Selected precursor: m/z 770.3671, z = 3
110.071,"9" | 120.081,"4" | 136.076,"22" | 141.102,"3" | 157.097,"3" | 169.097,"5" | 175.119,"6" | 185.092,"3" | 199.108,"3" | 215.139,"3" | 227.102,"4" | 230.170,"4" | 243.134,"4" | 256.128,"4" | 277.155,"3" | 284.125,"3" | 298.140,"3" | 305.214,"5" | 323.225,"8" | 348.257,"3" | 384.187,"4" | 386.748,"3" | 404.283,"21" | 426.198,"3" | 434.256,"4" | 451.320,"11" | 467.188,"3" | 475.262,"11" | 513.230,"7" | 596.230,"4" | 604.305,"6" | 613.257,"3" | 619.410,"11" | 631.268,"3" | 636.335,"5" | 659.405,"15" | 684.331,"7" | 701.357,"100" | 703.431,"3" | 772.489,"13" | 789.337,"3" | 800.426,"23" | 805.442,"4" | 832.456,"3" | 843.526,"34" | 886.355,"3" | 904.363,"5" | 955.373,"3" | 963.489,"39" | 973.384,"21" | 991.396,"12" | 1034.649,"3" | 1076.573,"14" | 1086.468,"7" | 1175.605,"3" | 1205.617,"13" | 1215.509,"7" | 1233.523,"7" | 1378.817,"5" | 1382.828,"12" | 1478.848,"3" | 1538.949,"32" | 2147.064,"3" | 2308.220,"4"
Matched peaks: 136.076 Y immonium; 175.119 y1; 199.108 int(PE-CO); 215.139 int(IE-CO); 227.102 int(PE); 243.134 int(IE); 277.155 int(IY); 298.140 int(PEA); 426.198 int(PEAQ); 475.262 y4; 604.305 y5; 613.257 b6-H2O; 631.268 b6; 684.331 y6-NH3; 701.357 y6; 789.337 b8; 800.426 y7; 886.355 b9-H2O; 904.363 b9; 963.489 y8; 973.384 b10-H2O; 991.396 b10; 1076.573 y9; 1086.468 b11-H2O; 1205.617 y10; 1215.509 b12-H2O; 1233.523 b12
Best hit: QNSATESADSIEIYVPEAQTR - high
Error: -1.1 ppm
Matched intensity: 56%
Cleavages seen: 12 of 20
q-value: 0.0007
Protein match: Disks large-associated protein 4 (Dlgap4, P97839)
Protein positions: 971-991
Order taken from the database: Q1-E6, S7-A8, A18-T20

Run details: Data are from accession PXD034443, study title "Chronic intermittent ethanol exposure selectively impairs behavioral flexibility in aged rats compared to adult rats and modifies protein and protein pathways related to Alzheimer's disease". Species: Rattus norvegicus. The sample: material: hippocampus; time: young adult (8 weeks old at start); tmt mix: ethanol gavage and water gavage rats; fraction: 23. For digestion, trypsin was used. Instrument: Q Exactive HF.